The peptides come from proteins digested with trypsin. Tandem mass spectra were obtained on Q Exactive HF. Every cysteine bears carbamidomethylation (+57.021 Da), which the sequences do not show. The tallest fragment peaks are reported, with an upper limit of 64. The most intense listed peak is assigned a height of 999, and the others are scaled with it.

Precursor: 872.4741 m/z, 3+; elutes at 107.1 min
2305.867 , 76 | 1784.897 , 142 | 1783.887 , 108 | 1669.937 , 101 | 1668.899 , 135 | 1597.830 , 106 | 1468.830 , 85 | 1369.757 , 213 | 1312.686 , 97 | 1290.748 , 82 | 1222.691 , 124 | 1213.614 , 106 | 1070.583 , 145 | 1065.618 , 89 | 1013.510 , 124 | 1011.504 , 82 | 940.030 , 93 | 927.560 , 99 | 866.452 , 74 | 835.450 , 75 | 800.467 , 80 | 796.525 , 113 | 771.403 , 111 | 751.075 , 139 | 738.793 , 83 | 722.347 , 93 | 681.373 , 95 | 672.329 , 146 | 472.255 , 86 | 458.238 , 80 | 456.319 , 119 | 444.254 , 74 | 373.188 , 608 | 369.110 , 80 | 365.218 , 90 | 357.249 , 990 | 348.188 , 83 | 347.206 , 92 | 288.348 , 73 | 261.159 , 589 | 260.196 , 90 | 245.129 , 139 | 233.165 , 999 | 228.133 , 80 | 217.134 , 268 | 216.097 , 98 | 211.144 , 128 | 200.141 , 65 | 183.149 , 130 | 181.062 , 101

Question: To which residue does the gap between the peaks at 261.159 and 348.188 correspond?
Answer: The gap is 87.029, which matches serine (S), residue mass 87.032.

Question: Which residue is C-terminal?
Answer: K = lysine.

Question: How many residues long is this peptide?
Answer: It contains 23 residues.

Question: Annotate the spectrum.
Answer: 183.15 [PL-CO internal], 200.14 [QV-CO internal], 211.14 [PL internal], 216.10 [SQ internal], 217.13 [PF-CO internal], 228.13 [QV internal], 233.17 [a(2)], 245.13 [PF internal], 260.20 [y(2)], 261.16 [b(2)], 348.19 [b(3)], 357.25 [y(3)], 373.19 [QPF internal], 456.32 [y(4)], 458.24 [b(4)-H2O], 472.26 [PFQV internal], 672.33 [PFQVAE internal], 796.53 [y(7)], 927.56 [y(8)], 1070.58 [y(19)^2], 1222.69 [y(11)], 1369.76 [y(12)], 1468.83 [y(13)], 1668.90 [y(15)]

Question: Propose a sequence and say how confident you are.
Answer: FLSQPFQVAEVFTGHMGK(+42.01)LVPLK
Estimated probability: 0.99

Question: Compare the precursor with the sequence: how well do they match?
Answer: A theoretical m/z of 872.4733 puts the error at +0.9 ppm.

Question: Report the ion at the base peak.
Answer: m/z 233.165 is due to a(2), that is, the first 2 residues (FL), charge 1+, minus CO.

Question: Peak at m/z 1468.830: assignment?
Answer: m/z 1468.830 is due to y(13), that is, the last 13 residues (VFTGHMGKLVPLK), charge 1+.

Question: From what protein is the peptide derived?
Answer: ATP synthase F(1) complex subunit beta, mitochondrial (ATP5F1B, P06576), residues 463 to 485.